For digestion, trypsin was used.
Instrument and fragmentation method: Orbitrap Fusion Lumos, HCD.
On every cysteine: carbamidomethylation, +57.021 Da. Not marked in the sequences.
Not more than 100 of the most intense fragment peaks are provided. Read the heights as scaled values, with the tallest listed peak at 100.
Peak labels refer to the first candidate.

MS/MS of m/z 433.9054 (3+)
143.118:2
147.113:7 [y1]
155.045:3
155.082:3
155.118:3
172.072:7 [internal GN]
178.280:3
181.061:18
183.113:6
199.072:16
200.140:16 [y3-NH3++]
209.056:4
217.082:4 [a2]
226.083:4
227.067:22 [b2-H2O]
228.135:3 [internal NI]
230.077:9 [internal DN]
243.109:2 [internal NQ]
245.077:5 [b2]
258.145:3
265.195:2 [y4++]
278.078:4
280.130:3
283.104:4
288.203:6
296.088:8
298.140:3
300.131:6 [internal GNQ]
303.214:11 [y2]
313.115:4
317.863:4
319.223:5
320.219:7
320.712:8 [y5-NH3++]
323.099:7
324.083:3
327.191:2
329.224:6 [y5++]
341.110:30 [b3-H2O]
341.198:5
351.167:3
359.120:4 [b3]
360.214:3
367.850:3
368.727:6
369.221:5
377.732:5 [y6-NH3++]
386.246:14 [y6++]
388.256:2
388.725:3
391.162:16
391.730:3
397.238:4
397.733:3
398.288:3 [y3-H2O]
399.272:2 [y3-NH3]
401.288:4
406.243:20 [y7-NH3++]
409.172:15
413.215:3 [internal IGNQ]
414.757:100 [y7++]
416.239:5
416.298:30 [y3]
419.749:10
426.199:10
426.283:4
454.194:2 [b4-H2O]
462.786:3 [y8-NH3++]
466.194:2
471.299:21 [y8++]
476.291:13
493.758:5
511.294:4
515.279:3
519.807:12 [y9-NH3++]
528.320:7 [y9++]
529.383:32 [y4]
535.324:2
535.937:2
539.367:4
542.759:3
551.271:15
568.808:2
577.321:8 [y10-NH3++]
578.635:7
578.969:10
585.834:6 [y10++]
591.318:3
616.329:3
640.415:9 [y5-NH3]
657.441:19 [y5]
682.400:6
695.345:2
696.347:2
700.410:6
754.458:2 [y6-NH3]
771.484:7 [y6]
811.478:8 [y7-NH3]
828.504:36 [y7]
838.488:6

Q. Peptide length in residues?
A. The peptide is 11 residues long.

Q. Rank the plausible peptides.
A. EDNIGNQLLRK
Conf.: 99%
Lower-ranked matches: nothing close

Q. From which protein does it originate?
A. NF-kappa-B-repressing factor (NKRF, O15226, Homo sapiens), residues 551 to 561; number of other genes with the same peptide: 1.

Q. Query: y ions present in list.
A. y1, y2, y3, y4, y5, y6, y7, y8, y9 and y10.

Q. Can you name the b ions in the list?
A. b2 and b3.